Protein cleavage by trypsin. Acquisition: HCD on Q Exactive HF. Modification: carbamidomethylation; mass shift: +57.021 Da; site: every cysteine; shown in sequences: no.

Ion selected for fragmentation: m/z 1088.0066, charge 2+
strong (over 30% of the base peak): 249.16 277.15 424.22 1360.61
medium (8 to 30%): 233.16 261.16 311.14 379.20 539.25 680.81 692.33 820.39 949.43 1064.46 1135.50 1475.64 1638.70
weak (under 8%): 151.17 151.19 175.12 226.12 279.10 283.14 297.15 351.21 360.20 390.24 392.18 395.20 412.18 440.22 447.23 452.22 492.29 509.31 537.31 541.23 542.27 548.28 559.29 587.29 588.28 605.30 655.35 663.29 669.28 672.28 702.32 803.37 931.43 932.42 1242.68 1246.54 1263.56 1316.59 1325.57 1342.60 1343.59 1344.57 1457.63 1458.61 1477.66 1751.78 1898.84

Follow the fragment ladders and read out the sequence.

The 2+ precursor ion, m/z 1088.0066, has neutral mass 2173.999 Da.

In the y series, reading runs from the C-terminus and begins at water plus a proton (19.018):
y1 175.12: +156.10 = R
y3 360.20: +185.08 = a gap that could be A + N, or G + Q
y4 447.23: +87.03 = S
y5 548.28: +101.05 = T
y6 605.30: +57.02 = G
y7 692.33: +87.03 = S
y8 820.39: +128.06 = Q
y9 949.43: +129.04 = E
y10 1064.46: +115.03 = D
y11 1135.50: +71.04 = A
y12 1263.56: +128.06 = Q
y13 1360.61: +97.05 = P
y14 1475.64: +115.03 = D
y15 1638.70: +163.06 = Y
y16 1751.78: +113.08 = L/I
y17 1898.84: +147.06 = F
From the last y ion up to MH+: 276.17 = a gap that could be L/I + Y

From the N-terminus, the b series, with one proton (1.007) as its origin:
b2 277.15: +276.14 = a gap that could be L/I + Y
b3 424.22: +147.07 = F
b4 537.31: +113.09 = L/I

These steps get as far as [gap 276.14]FLYDPQADEQSGTS[gap 185.08]R, leaving the gaps open. L is written for L/I.

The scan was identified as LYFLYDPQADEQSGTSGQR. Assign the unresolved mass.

LY accounts for the 276.14 gap (calc. 276.147).
GQ accounts for the 185.08 gap (calc. 185.080).
Total: 2173.992 Da calculated, 2173.999 Da from the precursor.

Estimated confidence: 0.99
Matched peaks: y13 1360.61, b2 277.15, b3 424.22, a2 249.16, y14 1475.64, y9 949.43, internal FL 261.16, y15 1638.70, internal FL-CO 233.16, y11 1135.50, y13++ 680.81, y10 1064.46, y7 692.33, internal YF 311.14, internal FLYD 539.25, y8 820.39, y6 605.30, internal PQ 226.12, y13-NH3 1343.59, internal LYD 392.18, internal DPQA 412.18, b4 537.31, y13-H2O 1342.60, a4 509.31, y1 175.12, internal YF-CO 283.14, y4 447.23, y3 360.20, y16 1751.78, y12 1263.56, y12-NH3 1246.54, y6-H2O 587.29, internal PQA 297.15, y14-NH3 1458.61, y5 548.28, internal YD 279.10, y9-H2O 931.43, internal PQADEQ 669.28, y14-H2O 1457.63, y8-NH3 803.37, internal PQADE 541.23, y17 1898.84, y6-NH3 588.28